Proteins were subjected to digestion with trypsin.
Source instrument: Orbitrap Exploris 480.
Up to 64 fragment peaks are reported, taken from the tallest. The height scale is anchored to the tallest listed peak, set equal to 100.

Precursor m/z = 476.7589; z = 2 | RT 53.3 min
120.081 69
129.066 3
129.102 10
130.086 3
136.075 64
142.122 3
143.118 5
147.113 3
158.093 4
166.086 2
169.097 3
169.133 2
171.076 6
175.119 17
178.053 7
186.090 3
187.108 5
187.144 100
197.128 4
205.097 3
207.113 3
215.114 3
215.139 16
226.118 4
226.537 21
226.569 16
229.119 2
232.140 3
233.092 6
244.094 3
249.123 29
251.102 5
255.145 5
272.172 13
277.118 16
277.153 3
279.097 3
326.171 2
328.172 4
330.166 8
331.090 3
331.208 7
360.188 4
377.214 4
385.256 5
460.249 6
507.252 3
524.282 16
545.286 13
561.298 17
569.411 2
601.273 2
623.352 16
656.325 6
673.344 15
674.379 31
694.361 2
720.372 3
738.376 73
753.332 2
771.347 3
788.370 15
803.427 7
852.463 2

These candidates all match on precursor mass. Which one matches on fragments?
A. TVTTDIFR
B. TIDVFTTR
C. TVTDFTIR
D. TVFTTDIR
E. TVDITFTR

TIDVFTTR (B). Per candidate, the matched b and y ions number 2 for A, 7 for B, 2 for C, 1 for D and 2 for E.

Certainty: 99%
Fragment matches:
  187.144 a2
  738.376 y6
  120.081 imm(F)
  249.123 FT internal
  175.119 y1
  623.352 y5
  215.139 b2
  524.282 y4
  330.166 b3
  377.214 y3
  158.093 y1-17
  360.188 y3-17
  197.128 b2-18
  720.372 y6-18
  507.252 y4-17
  229.119 ID internal